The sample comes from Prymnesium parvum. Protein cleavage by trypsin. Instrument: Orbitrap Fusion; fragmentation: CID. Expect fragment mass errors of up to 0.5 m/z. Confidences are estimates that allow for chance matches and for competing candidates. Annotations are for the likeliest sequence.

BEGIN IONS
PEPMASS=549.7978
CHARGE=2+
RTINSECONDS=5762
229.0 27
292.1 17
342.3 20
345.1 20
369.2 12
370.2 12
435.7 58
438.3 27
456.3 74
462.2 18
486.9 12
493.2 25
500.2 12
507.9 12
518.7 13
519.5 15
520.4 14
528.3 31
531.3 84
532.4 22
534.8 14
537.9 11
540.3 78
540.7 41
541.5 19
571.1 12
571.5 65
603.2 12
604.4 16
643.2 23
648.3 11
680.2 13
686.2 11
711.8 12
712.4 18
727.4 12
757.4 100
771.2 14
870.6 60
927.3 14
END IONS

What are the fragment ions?
* 757.4 = y6
* 540.3 = prec-18^2+
* 456.3 = y4
* 571.5 = y5
* 870.6 = y7
* 435.7 = y7^2+
* 528.3 = b4
* 229.0 = b2
* 643.2 = b5
* 342.3 = b3

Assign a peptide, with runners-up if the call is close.
1. IDIWDPALR (99%)

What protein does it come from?
Endonuclease/exonuclease/phosphatase domain-containing protein (AB1Y20_020302, A0AB34JXS2), residues 201 to 209.

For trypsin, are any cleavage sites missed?
It has none.